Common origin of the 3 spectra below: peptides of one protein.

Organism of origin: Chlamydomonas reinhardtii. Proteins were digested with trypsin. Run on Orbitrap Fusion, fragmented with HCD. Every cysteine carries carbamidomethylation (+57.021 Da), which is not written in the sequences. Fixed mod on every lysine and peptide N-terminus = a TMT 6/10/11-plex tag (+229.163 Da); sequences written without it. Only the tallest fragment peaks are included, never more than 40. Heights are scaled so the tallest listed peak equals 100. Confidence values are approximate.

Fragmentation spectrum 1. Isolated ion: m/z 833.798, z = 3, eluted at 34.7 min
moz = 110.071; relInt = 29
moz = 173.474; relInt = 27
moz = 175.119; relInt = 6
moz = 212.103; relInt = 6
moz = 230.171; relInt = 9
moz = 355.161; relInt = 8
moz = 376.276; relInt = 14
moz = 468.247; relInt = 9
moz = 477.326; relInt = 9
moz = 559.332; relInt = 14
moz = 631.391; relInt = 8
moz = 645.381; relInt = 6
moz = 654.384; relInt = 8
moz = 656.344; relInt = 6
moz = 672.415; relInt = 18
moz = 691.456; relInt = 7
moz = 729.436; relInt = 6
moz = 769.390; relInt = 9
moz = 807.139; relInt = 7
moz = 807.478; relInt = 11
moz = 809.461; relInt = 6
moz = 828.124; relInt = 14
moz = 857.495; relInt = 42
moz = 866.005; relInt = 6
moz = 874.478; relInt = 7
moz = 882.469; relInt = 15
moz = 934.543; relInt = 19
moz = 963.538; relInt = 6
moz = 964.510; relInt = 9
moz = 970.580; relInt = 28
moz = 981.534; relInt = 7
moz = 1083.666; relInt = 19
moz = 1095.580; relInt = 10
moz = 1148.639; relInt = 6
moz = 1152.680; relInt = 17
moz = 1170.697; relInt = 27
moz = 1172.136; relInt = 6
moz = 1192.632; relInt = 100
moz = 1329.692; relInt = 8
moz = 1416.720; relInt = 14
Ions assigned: 110.071 (immonium H); 175.119 (y1); 212.103 (internal PN); 230.171 (intact tag); 559.332 (b3); 645.381 (b10-H2O 2+); 654.384 (b10 2+); 656.344 (y11-H2O 2+); 672.415 (b4); 729.436 (b5); 769.390 (y6); 809.461 (b13 2+); 828.124 (precursor-NH3 3+); 857.495 (b6); 866.005 (b14 2+); 882.469 (y7); 963.538 (y8-H2O); 964.510 (y8-NH3); 970.580 (b7); 981.534 (y8); 1083.666 (b8); 1095.580 (y9); 1152.680 (b9-H2O); 1170.697 (b9); 1192.632 (y10); 1329.692 (y11); 1416.720 (y12)
First choice: ESLLGQLLSHPNVIQTYTTR
Certainty: confident, 99%

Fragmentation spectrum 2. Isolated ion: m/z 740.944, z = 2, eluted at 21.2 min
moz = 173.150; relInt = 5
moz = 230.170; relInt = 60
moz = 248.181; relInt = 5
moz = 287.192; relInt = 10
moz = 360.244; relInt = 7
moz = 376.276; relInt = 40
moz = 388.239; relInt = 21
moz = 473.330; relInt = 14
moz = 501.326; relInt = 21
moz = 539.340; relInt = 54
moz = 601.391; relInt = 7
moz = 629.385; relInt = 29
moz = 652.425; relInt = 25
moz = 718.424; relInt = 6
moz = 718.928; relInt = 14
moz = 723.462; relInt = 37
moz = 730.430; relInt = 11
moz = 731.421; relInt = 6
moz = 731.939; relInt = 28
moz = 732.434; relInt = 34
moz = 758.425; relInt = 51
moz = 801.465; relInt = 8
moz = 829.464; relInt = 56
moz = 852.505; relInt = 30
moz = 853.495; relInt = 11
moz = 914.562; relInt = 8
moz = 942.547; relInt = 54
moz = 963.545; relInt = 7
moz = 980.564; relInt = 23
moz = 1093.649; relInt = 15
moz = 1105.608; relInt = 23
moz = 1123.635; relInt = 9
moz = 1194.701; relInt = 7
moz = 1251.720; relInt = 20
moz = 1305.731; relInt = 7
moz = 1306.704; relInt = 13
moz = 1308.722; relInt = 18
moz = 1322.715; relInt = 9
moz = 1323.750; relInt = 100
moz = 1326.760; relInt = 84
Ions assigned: 230.170 (intact tag); 287.192 (b1); 360.244 (a2); 376.276 (y1); 388.239 (b2); 473.330 (a3); 501.326 (b3); 539.340 (y2); 601.391 (a4); 629.385 (b4); 652.425 (y3); 723.462 (y4); 730.430 (a5); 731.939 (precursor-H2O 2+); 732.434 (precursor-NH3 2+); 758.425 (b5); 801.465 (a6); 829.464 (b6); 852.505 (y5); 942.547 (b7); 963.545 (y6-NH3); 980.564 (y6); 1093.649 (y7); 1105.608 (b8); 1194.701 (y8)
First choice: GTLQEAIYK
Certainty: confident, 99%

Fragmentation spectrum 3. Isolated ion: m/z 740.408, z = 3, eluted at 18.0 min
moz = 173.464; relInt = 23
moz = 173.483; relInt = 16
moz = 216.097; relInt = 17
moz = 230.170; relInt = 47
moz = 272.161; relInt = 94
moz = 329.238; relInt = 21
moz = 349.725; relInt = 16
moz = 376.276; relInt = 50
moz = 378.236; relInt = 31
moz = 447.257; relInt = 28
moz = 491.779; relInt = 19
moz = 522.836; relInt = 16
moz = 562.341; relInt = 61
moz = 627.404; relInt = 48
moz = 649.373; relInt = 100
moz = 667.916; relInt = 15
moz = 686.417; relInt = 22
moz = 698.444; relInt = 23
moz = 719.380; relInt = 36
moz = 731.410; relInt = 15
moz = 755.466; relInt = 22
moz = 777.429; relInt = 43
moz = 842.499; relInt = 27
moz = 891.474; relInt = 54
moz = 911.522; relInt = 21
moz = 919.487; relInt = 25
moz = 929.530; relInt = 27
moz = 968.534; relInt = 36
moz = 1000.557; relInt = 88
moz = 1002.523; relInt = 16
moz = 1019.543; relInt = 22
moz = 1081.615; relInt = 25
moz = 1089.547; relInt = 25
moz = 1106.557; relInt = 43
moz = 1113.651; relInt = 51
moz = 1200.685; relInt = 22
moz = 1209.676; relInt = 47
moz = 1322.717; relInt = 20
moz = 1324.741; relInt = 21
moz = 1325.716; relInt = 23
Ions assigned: 216.097 (internal SQ); 230.170 (intact tag); 272.161 (internal SAL); 329.238 (b1); 376.276 (y1); 562.341 (y3); 627.404 (b4); 649.373 (y4); 698.444 (b5); 755.466 (b6); 777.429 (y5); 842.499 (b7); 891.474 (y6); 911.522 (b8-H2O); 929.530 (b8); 1000.557 (b9); 1002.523 (y7-NH3); 1019.543 (y7); 1089.547 (y8-NH3); 1106.557 (y8); 1113.651 (b10); 1200.685 (b11)
First choice: VLGQAGSSALSQNQSGEK
Certainty: confident, 99%

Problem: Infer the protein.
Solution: Protein kinase domain-containing protein (CHLRE_13g566450v5, A0A2K3CZC6).

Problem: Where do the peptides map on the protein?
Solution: VLGQAGSSALSQNQSGEK (62-79), ESLLGQLLSHPNVIQTYTTR (223-242), GTLQEAIYK (318-326).

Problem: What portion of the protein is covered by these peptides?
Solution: Sequence coverage: 47/539 residues, 9%.